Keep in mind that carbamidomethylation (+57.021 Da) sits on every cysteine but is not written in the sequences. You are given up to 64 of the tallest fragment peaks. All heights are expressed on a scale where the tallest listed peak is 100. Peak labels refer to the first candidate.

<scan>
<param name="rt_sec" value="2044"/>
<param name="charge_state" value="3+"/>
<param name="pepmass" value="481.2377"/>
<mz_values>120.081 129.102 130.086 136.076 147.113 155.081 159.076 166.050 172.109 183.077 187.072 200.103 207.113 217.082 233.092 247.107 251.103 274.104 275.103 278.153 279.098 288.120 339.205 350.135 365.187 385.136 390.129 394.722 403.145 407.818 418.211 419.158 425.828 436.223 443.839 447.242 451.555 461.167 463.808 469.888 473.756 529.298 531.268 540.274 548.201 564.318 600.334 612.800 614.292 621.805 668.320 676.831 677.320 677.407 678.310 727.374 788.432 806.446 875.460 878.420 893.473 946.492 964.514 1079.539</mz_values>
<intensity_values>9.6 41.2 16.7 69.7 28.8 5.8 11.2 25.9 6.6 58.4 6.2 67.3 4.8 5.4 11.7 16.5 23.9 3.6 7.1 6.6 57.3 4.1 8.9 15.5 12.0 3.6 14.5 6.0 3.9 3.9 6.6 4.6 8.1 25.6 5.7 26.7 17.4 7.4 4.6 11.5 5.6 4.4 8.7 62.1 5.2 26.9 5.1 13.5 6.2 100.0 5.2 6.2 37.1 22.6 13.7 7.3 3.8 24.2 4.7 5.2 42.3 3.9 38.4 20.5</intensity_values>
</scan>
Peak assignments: 147.113 -> y1 +K | 278.153 -> y2 +M | 365.187 -> y3 +S | 436.223 -> y4 +A | 564.318 -> y5 +K | 677.407 -> y6 +L | 339.205 -> y6^2 | 806.446 -> y7 +E | 893.473 -> y8 +S | 447.242 -> y8^2 | 964.514 -> y9 +A | 1079.539 -> y10 +D | 540.274 -> y10^2 | 621.805 -> y11^2 +Y | 200.103 -> b2 +AQ | 129.102 -> y1-H2O | 130.086 -> y1-NH3 | 418.211 -> y4-H2O | 788.432 -> y7-H2O | 394.722 -> y7-H2O^2 | 875.460 -> y8-H2O | 473.756 -> y9-H2O^2 | 531.268 -> y10-H2O^2 | 612.800 -> y11-H2O^2 | 676.831 -> y12-H2O^2 | 677.320 -> y12-NH3^2 | 183.077 -> b2-NH3 | 461.167 -> b4-NH3 | 172.109 -> a2 | 159.076 -> int. AS | 187.072 -> int. DA | 217.082 -> int. SE | 251.103 -> int. YD-CO | 274.104 -> int. DAS | 279.098 -> int. YD | 288.120 -> int. ASE | 350.135 -> int. YDA | 403.145 -> int. DASE | 136.076 -> immonium Y
Candidate peptides: {"AQYDASELKASMK": "confident"}
Calculated mass: 1440.6919 Da | Precursor neutral mass: 1440.691 Da | Order not shown by the fragments: A1-Q2

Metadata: The sample originates from Homo sapiens. Fragmentation type: HCD.